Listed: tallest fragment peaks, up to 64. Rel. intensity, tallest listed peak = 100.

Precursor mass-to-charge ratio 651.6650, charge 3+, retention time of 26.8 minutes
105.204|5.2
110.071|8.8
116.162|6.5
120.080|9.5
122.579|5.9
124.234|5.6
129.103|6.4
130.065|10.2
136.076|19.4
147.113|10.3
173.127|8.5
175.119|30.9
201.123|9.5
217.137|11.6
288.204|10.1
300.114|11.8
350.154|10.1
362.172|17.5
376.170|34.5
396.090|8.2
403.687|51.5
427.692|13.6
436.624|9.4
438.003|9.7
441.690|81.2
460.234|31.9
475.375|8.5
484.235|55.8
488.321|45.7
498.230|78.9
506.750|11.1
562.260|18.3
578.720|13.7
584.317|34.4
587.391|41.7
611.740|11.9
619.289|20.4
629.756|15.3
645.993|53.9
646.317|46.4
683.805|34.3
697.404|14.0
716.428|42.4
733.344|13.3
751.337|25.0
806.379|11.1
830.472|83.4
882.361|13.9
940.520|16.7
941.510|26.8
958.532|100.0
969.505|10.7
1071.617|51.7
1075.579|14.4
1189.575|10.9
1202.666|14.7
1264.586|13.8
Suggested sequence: C(pyrocam)RGKEHMIQNEVSILR 0.70; alternatively anything else 0.30
Measured neutral mass: 1951.973 Da
Peaks accounted for:
- 175.119: y(1)
- 288.204: y(2)
- 488.321: y(4)
- 587.391: y(5)
- 716.428: y(6)
- 830.472: y(7)
- 958.532: y(8)
- 1071.617: y(9)
- 1202.666: y(10)
- 300.114: b(2)
- 751.337: b(6)
- 376.170: b(6)^2
- 882.361: b(7)
- 441.690: b(7)^2
- 498.230: b(8)^2
- 562.260: b(9)^2
- 619.289: b(10)^2
- 683.805: b(11)^2
- 733.344: b(12)^2
- 940.520: y(8)-H2O
- 941.510: y(8)-NH3
- 645.993: precursor-NH3^3
- 173.127: internal SI-CO
- 201.123: internal SI
- 110.071: imm H

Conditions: Taxon: Homo sapiens. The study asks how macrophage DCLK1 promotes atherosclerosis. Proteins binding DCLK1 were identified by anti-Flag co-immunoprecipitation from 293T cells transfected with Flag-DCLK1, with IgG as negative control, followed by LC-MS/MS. The sample: strain: HEK293T; material: cell lysate immunoprecipitate; genotype: Flag-DCLK1 overexpression; extract: co-immunoprecipitation. Digest: trypsin. Mass spectrometer: Q Exactive Plus. Fragmentation method: HCD.